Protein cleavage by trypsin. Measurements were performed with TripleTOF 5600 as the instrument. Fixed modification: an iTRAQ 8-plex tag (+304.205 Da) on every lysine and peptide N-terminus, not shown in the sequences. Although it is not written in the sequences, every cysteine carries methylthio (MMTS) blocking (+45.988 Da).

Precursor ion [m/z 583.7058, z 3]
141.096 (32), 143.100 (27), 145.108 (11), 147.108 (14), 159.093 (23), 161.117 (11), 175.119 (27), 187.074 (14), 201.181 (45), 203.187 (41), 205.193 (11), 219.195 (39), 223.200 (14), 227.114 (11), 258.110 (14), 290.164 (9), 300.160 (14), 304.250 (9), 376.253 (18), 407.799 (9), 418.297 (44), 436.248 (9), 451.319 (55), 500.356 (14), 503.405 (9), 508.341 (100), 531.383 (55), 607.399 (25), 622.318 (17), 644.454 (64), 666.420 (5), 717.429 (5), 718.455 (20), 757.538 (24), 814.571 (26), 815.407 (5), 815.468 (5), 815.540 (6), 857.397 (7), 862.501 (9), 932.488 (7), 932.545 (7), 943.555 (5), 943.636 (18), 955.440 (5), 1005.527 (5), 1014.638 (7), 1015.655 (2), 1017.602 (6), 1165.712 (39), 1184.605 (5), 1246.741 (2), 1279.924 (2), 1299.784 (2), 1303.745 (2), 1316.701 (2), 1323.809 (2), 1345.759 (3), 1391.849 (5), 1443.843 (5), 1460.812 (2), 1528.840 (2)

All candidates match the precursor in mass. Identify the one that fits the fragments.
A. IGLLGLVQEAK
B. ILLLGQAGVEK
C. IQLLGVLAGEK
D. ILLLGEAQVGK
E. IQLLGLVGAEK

The answer is D.

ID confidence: 0.99
Fragment annotation:
y2 508.34
b3 644.45
y1 451.32
b2 531.38
b1 418.30
b5 814.57
y3 607.40
b4 757.54
int GEA 258.11
b7 1014.64
y10^2+ 666.42